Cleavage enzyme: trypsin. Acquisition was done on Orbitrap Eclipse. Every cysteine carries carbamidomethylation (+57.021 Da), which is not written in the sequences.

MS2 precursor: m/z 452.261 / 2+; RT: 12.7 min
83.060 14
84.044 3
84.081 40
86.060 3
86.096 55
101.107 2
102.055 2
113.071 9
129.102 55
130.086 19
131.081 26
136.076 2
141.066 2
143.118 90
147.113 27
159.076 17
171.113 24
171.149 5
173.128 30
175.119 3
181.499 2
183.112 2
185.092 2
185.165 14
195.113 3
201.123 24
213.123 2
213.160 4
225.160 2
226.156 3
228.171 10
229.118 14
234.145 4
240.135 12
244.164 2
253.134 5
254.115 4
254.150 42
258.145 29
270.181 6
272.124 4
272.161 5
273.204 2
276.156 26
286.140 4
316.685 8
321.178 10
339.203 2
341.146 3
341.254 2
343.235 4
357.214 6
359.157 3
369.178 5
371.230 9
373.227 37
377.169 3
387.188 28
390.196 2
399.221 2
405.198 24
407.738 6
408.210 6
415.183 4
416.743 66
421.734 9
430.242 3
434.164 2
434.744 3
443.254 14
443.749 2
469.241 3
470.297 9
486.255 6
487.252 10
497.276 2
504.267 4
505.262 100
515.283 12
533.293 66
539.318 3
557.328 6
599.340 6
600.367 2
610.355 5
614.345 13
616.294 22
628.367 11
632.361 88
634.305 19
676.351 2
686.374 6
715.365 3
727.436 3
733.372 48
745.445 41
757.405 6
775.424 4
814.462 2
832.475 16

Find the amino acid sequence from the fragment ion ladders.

Precursor m/z 452.261, charge 2+, neutral mass 902.507 Da.

Beginning at water plus a proton (19.018), read the y ions from the C-terminus:
y1 147.113: +128.095 = K
y2 276.156: +129.043 = E
y3 405.198: +129.042 = E
y4 533.293: +128.095 = K
y5 632.361: +99.068 = V
y6 745.445: +113.084 = L/I
y7 832.475: +87.030 = S
Spacing between the final y ion and MH+: 71.04 = A

The b ladder begins at 1.007 (a proton) and is read from the N-terminus:
b2 159.076: +158.069 = a gap that may be A + S, or G + T (this step gives no order)
b3 272.161: +113.085 = L/I
b4 371.230: +99.069 = V
b6 628.367: +257.137 = a gap that may be E + K, or R + T (this step gives no order)
b7 757.405: +129.038 = E
Subtract the last b ion from the whole peptide (MH+, less water): 128.10 = K

Record: peptide ASLVKEEK, matched; mass 902.507 Da, calculated. Note that the steps do not separate L from I.

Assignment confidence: 99%
Fragment annotation: 632.361 -> y5, 416.743 -> y7^2, 533.293 -> y4, 129.102 -> y1-18, 86.096 -> imm L/I, 254.150 -> b3-18, 745.445 -> y6, 84.081 -> imm K-17, 373.227 -> y6^2, 173.128 -> int SL-28, 258.145 -> y2-18, 387.188 -> y3-18, 147.113 -> y1, 131.081 -> a2, 276.156 -> y2, 405.198 -> y3, 201.123 -> int SL, 130.086 -> y1-17, 159.076 -> b2, 832.475 -> y7, 443.254 -> precursor-18^2, 185.165 -> int LV-28, 614.345 -> y5-18, 515.283 -> y4-18, 628.367 -> b6, 228.171 -> int VK, 371.230 -> b4, 470.297 -> int LVKE, 316.685 -> y5^2, 357.214 -> int VKE, 757.405 -> b7, 407.738 -> y7-18^2, 486.255 -> int VKEE, 272.161 -> b3, 610.355 -> b6-18, 213.160 -> int LV, 343.235 -> a4, 727.436 -> y6-18, 84.044 -> imm E-18, 339.203 -> int VKE-18, 814.462 -> y7-18, 102.055 -> imm E, 101.107 -> imm K, 341.254 -> int LVK, 443.749 -> precursor-17^2, 244.164 -> a3, 183.112 -> int SL-18, 600.367 -> a6, 141.066 -> b2-18
Likely co-fragmented peptide: AVVEPSSSK, charge 2, m/z 452.24; its peaks: 171.113 -> b2, 234.145 -> y2, 270.181 -> b3, 321.178 -> y3, 399.221 -> b4, 408.210 -> y4, 505.262 -> y5, 634.305 -> y6, 733.372 -> y7